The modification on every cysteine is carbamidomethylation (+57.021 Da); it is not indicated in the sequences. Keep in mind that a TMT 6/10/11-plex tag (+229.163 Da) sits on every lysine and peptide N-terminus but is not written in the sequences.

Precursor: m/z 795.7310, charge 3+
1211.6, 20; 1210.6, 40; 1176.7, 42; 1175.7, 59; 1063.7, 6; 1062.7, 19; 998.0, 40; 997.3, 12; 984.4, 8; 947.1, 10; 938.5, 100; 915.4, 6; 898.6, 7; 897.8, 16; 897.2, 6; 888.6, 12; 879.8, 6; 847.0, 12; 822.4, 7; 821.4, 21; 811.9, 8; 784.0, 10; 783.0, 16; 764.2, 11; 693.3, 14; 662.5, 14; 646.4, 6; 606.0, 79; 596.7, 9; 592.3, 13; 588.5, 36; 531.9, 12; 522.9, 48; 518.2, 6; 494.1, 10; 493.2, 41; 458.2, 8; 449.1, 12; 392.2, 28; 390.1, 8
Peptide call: PDFGPATFLPEYGATVTGCR 0.99
Modifications: only the fixed ones
Chemical formula: C105[13C]4H162N25[15N]O32S
Calculated monoisotopic mass: 2384.1674 Da
Observed mass: 2384.171 Da
Order taken from the database: P1-G4, P5-T7, P10-E11, G18-R20
Peak assignments:
606.0  y11²⁺
1175.7  b9
1176.7  b9 13C
493.2  y4
1210.6  y11
588.5  b9²⁺
392.2  y3
821.4  y8
1211.6  y11 13C
1062.7  b8
783.0  b12²⁺
897.8  b15²⁺
662.5  y12²⁺
693.3  y6
592.3  y5
531.9  b8²⁺
888.6  b15-H2O²⁺
847.0  b14²⁺
947.1  b16²⁺
494.1  y4 13C
984.4  y9
458.2  b7²⁺
811.9  b13²⁺
1063.7  b8 13C
915.4  b7
646.4  b4

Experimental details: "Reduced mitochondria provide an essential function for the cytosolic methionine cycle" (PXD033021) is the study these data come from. Sample origin: Paratrimastix pyriformis. Sample conditions: material: cells; tmt channels: differential centrifugation subcellular fractions (LOPIT). Cleaved with trypsin. Instrument = Orbitrap Fusion; fragmentation = CID. MS2 resolution: low (0.5 m/z tolerance).